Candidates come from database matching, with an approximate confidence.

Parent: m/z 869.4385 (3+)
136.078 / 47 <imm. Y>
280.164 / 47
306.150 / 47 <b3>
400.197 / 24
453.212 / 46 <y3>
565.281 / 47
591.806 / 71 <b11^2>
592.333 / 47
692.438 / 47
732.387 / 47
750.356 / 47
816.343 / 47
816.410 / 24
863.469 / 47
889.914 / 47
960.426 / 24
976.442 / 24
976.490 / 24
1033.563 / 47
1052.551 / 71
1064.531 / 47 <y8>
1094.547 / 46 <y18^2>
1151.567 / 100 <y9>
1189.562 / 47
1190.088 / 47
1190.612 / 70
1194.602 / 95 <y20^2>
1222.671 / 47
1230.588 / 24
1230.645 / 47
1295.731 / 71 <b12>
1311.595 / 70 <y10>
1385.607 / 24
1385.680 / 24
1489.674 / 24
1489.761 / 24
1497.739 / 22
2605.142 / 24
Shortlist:
#1 FASLSLLHQGQIC(cam)SELQQLYDR: very likely
PTMs: carbamidomethylation on C13
Chemical formula: C114H180N32O36S
Monoisotopic mass: 2605.2959 Da
Precursor mass error: -0.8 ppm
Cleavages seen: 8 of 21
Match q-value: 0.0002

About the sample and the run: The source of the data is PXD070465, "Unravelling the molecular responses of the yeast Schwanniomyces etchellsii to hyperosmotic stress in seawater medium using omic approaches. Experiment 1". Conditions of this sample: organism: Schwanniomyces etchellsii; strain: CECT 11406; material: yeast cells. Digestion protease: trypsin. Instrument for these spectra: TripleTOF 6600+.